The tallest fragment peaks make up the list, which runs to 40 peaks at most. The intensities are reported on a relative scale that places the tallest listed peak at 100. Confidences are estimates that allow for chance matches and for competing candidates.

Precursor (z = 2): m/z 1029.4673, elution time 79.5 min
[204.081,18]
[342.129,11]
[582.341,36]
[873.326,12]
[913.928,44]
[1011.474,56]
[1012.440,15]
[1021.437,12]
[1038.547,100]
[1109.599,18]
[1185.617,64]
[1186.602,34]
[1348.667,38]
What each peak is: [(204.081, "a2"), (342.129, "PED internal"), (582.341, "y4"), (873.326, "b7"), (913.928, "y14^2"), (1038.547, "y8"), (1185.617, "y9"), (1348.667, "y10")]
Likeliest peptide: C[+57.0215]APEDHYFPMIDLFFR, probability 90%
Precursor mass error: +1.2 ppm; Bond coverage: 5 of 15; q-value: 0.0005; Organism: Brucella abortus; Precursor neutral mass: 2056.920 Da

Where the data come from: The biological source of the sample is Brucella abortus. Experimental condition: strain: 104-M; material: cells. The digesting enzyme was trypsin. The instrument used was Q Exactive.